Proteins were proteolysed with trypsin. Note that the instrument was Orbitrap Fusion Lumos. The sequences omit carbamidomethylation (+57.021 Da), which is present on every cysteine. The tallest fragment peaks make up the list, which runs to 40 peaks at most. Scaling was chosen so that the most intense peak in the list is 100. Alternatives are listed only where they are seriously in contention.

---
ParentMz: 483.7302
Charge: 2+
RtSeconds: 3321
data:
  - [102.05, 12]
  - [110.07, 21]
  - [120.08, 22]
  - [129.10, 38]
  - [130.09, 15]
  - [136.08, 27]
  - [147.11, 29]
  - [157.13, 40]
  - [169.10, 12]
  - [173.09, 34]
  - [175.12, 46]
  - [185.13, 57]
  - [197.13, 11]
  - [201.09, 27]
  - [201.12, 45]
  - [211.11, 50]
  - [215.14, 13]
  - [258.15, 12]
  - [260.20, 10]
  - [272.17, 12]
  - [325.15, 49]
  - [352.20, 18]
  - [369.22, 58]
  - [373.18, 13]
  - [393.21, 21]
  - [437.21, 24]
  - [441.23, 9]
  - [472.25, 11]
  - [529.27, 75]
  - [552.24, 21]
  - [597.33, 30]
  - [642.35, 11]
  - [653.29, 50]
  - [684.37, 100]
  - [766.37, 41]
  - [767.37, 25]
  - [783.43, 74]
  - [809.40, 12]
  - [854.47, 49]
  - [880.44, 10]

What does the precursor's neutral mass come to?
Taking the proton mass 1.00728 off the m/z and then multiplying by 2 gives 965.446 Da.

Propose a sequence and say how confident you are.
AELTDFDR (secure)

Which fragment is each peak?
102.05: immonium E; 120.08: immonium F; 173.09: a2; 175.12: y1; 201.09: b2; 437.21: y3; 552.24: y4; 653.29: y5; 766.37: y6

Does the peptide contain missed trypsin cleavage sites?
None.